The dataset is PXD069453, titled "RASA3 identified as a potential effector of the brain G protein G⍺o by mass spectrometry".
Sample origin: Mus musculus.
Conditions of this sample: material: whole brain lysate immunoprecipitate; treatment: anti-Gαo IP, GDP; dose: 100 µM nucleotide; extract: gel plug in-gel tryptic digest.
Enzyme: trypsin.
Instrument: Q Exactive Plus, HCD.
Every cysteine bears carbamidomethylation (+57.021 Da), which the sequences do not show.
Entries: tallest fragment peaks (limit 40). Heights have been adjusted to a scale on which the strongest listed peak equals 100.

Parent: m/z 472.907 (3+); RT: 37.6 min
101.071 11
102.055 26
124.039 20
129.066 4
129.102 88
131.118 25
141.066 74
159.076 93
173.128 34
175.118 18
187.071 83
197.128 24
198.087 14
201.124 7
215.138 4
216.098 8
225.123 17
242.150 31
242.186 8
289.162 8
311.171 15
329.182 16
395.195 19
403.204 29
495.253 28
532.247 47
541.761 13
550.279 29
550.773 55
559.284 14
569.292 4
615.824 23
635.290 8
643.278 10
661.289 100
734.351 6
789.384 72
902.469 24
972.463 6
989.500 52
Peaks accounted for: 175.118 (y1 +R), 289.162 (y2 +N), 403.204 (y3 +N), 532.247 (y4 +E), 661.289 (y5 +E), 789.384 (y6 +K), 395.195 (y6++), 902.469 (y7 +L), 989.500 (y8 +S), 495.253 (y8++), 559.284 (y9++ +Q), 615.824 (y10++ +I), 187.071 (b2 +GE), 643.278 (y5-H2O), 550.279 (y9-H2O++), 550.773 (y9-NH3++), 159.076 (a2), 173.128 (internal-SL-CO), 198.087 (internal-QS-H2O), 201.124 (internal-SL), 216.098 (internal-QS), 242.150 (internal-IQ), 242.186 (internal-LK), 311.171 (internal-IQS-H2O), 329.182 (internal-IQS), 101.071 (imm(Q)), 102.055 (imm(E))
Top candidate: GEIQSLKEENNR 99%
Modifications: none
Calculated monoisotopic mass: 1415.7005 Da
Share of listed intensity explained: 75%
Protein: Unconventional myosin-Va (Myo5a, Q99104)
Location: 1342-1353
Measured neutral mass: 1415.699 Da